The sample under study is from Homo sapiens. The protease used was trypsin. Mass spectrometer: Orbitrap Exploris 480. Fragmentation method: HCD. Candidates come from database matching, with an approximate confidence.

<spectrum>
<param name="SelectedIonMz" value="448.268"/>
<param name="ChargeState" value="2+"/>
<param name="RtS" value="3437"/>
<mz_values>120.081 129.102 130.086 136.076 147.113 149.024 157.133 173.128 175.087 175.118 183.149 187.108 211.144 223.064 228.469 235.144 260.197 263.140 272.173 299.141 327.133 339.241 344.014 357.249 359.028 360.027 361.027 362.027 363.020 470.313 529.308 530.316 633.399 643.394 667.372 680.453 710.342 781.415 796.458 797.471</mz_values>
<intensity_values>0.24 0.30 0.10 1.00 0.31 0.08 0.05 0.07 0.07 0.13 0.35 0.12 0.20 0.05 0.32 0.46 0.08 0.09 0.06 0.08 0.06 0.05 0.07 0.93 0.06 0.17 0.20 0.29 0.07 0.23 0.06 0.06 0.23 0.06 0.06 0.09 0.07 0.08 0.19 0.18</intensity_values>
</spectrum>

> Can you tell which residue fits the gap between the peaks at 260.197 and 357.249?
It works out to 97.052, which fits proline (P) (residue mass 97.053).

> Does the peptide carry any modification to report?
No, there is none to report.

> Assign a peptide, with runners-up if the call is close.
VYYLPLK
P(correct): 0.98
Other contenders: none close

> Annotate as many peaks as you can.
129.102 = y(1)-18, 130.086 = y(1)-17, 136.076 = immonium Y, 147.113 = y(1), 183.149 = int LP-28, 211.144 = int LP, 235.144 = a(2), 260.197 = y(2), 263.140 = b(2), 299.141 = int YY-28, 327.133 = int YY, 339.241 = y(3)-18, 357.249 = y(3), 633.399 = y(5), 796.458 = y(6)

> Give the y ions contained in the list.
y1, y2, y3, y5 and y6.

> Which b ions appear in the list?
b2.

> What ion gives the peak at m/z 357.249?
Identity of m/z 357.249: y(3) - the last 3 residues (PLK), charge 1+.